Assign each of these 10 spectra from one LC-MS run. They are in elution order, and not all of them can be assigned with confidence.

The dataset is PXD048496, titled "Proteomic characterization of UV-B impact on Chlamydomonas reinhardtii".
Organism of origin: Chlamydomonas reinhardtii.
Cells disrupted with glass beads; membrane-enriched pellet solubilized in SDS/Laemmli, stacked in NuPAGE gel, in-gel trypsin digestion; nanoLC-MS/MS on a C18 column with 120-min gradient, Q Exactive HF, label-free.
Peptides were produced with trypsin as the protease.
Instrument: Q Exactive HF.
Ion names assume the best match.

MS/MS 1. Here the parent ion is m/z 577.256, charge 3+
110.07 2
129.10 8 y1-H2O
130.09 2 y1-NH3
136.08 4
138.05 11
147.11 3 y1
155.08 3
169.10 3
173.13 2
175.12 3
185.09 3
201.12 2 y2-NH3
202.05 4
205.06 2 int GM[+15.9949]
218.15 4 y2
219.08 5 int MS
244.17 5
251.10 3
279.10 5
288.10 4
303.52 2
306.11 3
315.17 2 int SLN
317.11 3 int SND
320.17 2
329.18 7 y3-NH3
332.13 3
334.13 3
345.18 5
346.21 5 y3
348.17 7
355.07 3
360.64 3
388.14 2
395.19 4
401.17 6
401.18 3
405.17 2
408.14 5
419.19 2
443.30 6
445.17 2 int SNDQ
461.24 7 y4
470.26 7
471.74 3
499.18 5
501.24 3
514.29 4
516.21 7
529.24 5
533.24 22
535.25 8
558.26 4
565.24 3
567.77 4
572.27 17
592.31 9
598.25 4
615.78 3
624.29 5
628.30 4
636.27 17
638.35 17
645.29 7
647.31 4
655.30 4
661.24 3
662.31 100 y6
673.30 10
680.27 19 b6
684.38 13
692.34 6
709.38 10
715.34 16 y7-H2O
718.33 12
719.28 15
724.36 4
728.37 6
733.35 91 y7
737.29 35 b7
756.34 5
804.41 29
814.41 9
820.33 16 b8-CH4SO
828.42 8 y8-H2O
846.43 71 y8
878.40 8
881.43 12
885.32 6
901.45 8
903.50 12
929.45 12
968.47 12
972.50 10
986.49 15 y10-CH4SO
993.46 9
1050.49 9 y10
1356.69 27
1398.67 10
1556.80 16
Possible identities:
* AMSLNM[+31.9898]GM[+15.9949]LASNDQAK, tentative
* AM[+31.9898]SLNMGM[+15.9949]LASNDQAK, speculative
The peaks do not settle the modification site.
Organism: Chlamydomonas reinhardtii

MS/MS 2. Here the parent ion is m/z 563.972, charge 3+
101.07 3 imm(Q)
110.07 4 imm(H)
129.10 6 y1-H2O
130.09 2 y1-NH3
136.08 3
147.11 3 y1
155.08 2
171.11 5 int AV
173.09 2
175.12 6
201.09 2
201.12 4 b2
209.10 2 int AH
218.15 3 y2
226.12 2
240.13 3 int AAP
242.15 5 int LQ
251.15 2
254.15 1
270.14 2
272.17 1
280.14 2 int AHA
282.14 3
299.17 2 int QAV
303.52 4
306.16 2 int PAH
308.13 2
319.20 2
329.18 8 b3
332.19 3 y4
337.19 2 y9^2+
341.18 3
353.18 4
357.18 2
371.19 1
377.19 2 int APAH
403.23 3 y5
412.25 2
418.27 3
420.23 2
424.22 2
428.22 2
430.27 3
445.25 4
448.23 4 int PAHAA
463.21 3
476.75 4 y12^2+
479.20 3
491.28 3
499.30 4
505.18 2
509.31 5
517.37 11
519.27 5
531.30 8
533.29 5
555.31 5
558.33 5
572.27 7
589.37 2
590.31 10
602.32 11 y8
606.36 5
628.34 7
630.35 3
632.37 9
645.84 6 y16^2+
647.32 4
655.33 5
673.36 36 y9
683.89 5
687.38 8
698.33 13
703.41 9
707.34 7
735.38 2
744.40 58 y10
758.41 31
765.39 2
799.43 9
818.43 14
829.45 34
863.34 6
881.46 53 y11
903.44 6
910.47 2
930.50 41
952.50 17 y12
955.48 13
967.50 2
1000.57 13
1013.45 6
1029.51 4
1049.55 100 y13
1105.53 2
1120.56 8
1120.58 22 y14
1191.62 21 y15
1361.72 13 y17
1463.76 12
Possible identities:
* SLQAVAAPAHAAAGAAGGAK, firm
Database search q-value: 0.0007 | Organism: Chlamydomonas reinhardtii | Peptide ends: one end was not made by the enzyme

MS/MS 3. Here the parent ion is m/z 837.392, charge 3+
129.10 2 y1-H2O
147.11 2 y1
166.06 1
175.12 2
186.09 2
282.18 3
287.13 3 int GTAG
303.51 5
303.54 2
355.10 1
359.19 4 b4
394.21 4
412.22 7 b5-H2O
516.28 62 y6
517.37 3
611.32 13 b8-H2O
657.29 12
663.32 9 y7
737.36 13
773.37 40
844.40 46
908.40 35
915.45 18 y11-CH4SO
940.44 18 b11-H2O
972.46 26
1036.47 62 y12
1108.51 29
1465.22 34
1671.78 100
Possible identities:
* SLGTAGAAAEEAGTSGAAGAASSM[+15.9949]PGGSAK at M+1, tentative

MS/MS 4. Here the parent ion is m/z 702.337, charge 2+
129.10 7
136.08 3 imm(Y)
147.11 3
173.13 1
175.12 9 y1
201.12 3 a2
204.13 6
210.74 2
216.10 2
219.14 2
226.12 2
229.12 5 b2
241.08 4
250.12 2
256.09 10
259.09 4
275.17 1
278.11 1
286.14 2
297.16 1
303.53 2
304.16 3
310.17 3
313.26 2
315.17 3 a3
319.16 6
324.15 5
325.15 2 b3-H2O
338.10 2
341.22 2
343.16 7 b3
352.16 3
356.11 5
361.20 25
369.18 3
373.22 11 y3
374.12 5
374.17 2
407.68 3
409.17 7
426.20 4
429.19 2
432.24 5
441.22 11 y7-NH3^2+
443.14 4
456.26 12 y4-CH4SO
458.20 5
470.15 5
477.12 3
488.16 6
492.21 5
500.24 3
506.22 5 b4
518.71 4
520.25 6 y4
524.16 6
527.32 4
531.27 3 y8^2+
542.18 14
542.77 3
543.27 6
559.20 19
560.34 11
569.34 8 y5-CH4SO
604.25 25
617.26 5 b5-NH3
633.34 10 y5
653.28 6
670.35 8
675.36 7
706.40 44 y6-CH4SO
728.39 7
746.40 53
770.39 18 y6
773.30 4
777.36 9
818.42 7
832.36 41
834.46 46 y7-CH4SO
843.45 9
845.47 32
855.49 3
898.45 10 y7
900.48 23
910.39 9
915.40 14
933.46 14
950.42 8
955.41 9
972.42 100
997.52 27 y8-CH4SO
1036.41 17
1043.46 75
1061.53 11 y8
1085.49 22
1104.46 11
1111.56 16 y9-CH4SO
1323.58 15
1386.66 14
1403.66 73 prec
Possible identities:
* [+27.9949]-TVNYQHIM[+15.9949]PTR, speculative

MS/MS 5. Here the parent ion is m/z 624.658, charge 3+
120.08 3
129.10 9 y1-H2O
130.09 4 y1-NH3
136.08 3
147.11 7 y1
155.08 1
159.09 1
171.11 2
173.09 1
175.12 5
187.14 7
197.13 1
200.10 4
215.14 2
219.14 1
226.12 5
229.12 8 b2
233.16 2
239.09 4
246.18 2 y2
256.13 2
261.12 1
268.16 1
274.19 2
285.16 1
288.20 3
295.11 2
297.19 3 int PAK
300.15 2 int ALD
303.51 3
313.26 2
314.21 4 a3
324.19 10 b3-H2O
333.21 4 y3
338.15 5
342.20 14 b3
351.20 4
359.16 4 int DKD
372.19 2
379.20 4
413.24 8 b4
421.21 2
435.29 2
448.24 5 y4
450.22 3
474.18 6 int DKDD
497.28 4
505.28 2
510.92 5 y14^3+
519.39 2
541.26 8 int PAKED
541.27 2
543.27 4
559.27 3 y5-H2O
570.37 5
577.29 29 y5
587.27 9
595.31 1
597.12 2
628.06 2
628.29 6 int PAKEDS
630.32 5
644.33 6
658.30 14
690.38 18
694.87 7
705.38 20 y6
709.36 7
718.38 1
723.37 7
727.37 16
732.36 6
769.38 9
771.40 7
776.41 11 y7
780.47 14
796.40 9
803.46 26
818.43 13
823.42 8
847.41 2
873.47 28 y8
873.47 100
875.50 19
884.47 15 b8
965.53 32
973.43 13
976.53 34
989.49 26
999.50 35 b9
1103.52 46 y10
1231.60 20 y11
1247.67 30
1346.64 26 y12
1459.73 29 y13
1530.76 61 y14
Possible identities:
* [+27.9949]-VTLALDKDDPAKEDSVK, fair

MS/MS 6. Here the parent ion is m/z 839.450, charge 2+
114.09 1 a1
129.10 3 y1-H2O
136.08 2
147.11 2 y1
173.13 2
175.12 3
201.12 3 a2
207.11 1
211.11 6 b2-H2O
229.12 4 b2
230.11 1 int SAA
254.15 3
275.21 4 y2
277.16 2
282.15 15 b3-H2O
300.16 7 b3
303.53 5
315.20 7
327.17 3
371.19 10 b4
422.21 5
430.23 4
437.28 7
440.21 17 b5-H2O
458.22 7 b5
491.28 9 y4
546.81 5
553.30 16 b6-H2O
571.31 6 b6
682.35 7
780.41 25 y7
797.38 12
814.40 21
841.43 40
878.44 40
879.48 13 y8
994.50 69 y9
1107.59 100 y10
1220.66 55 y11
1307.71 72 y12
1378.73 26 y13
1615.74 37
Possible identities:
* [+42.0106]-VSAASLLDVSTTTDKK, good
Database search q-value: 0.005 | Organism: Chlamydomonas reinhardtii

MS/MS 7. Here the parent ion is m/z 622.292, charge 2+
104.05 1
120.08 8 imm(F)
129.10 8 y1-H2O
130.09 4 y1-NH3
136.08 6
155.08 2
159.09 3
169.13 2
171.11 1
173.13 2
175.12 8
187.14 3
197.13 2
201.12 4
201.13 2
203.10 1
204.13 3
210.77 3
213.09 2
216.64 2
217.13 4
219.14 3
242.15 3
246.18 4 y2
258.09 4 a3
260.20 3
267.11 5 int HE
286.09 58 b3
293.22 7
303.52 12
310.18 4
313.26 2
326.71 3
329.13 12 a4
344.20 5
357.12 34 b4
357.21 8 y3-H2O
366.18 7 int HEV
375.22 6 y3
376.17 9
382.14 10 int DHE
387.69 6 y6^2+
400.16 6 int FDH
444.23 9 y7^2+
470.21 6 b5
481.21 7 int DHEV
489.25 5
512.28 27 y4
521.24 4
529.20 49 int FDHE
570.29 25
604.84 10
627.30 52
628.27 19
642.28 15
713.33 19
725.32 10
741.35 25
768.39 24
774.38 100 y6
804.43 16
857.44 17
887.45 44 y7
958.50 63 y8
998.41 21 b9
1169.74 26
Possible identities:
* C[+39.9949]AAALFDHEVK, fair

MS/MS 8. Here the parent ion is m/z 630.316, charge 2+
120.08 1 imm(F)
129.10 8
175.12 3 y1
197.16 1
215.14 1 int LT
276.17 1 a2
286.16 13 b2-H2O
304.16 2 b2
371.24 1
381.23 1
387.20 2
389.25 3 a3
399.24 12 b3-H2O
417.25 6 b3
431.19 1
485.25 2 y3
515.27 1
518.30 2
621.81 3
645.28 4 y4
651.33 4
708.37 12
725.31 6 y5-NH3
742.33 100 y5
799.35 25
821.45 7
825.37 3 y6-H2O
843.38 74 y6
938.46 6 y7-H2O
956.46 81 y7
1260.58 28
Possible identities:
* [+27.9949]-FKLTPC[+57.0215]FYR, good
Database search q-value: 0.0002 | Organism: Chlamydomonas reinhardtii

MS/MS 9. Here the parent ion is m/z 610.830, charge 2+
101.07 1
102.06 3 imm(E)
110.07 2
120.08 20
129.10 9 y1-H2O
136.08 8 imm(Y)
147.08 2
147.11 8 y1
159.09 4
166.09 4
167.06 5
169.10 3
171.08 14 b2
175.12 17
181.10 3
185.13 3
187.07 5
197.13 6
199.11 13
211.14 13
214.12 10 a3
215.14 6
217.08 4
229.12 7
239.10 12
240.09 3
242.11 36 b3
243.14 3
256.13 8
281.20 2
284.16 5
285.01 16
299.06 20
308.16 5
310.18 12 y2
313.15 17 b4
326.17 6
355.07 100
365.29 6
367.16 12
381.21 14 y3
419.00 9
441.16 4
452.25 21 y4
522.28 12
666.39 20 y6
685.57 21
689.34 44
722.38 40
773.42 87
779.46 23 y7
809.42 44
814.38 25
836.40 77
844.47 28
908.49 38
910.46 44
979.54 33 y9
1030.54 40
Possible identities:
* [+27.9949]-AAAAELTLAAYK, good
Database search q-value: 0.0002 | Organism: Chlamydomonas reinhardtii

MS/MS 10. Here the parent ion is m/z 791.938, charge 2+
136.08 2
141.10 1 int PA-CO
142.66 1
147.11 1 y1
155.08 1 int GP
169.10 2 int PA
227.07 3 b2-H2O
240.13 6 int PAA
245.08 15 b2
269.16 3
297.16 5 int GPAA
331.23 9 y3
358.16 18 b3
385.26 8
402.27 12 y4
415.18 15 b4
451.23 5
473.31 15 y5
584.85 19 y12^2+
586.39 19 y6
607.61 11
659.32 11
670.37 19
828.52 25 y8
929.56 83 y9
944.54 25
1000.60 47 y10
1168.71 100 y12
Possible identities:
* [+27.9949]-SELGPAATELLAAALK, good
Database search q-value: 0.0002